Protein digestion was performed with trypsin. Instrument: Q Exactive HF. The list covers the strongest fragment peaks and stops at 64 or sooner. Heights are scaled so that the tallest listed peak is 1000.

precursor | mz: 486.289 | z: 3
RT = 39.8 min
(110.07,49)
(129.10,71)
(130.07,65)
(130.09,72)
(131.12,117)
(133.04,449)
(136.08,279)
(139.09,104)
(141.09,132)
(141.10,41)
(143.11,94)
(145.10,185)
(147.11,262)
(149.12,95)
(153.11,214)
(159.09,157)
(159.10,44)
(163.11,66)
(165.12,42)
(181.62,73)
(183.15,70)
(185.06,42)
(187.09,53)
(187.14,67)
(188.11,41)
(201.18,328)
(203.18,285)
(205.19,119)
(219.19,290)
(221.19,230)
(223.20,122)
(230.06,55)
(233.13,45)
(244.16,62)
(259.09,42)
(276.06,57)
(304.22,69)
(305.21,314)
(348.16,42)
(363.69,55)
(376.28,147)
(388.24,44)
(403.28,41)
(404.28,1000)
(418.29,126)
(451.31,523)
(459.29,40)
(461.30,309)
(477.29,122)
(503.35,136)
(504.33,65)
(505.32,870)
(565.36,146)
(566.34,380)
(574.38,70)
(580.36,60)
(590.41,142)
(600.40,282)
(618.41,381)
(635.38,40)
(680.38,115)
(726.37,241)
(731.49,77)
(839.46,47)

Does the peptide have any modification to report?
Yes. Present: an iTRAQ 8-plex tag on the N-terminus, carbamidomethylation on C5 and an iTRAQ 8-plex tag on K7.

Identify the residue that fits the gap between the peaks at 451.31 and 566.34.
The gap amounts to 115.03; the matching residue is aspartate (D) at residue mass 115.03.

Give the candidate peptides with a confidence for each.
[iTRAQ8plex]-VTILC[Carbamidomethyl]DK[iTRAQ8plex]
Conf.: 99%

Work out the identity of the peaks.
133.04 → immonium C(cam)
305.21 → cleaved tag
363.69 → y3²⁺
376.28 → a1
404.28 → b1
451.31 → y1
505.32 → b2
566.34 → y2
590.41 → a3
600.40 → b3-H2O
618.41 → b3
726.37 → y3
731.49 → b4
839.46 → y4

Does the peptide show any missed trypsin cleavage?
No, none.

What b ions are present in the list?
b1, b2, b3 and b4.

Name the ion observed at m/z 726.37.
m/z 726.37 is identified as y3, representing the last 3 residues (CDK), charge 1+.

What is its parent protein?
RRM domain-containing protein (A0A8C2R5H5), residues 269 to 275; number of other genes with the same peptide: 7.